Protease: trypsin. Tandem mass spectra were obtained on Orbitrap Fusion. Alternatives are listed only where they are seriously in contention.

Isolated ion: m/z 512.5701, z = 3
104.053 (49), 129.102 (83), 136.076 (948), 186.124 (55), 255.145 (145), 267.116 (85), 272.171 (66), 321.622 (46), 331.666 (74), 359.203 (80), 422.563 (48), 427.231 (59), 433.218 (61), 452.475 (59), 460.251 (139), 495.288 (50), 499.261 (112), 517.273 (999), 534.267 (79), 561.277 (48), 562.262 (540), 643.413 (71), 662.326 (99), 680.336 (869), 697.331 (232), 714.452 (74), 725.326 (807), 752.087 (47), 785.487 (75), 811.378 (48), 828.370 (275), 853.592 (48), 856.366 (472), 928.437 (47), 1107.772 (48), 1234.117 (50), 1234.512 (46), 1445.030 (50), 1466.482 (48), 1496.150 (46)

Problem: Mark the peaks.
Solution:
y2 +PR: 272.171
y3 +S: 359.203
y4 +T: 460.251
y5 +G: 517.273
y6 +Y: 680.336
y7 +M: 811.378
b3 +RFE: 433.218
b4 +E: 562.262
b5 +Y: 725.326
b6 +M: 856.366
y2-NH3: 255.145
y5-H2O: 499.261
y6-H2O: 662.326
y6-H2O²⁺: 331.666
a4: 534.267
a5: 697.331
a6: 828.370
imm. M: 104.053
imm. Y: 136.076

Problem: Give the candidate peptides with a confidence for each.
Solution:
1. RFEEYMYGTSPR, 99%

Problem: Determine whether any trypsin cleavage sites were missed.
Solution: missed=1; after R1.

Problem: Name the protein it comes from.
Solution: Sedoheptulose-1,7-bisphosphatase, chloroplastic (CSBP, P46284), residues 371 to 382 (shared; other genes: 2).

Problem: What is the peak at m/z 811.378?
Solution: The peak at m/z 811.378 belongs to y7, i.e. the last 7 residues (MYGTSPR), charge 1+.

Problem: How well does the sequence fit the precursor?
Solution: With a calculated m/z of 512.5698, the error comes to +0.7 ppm.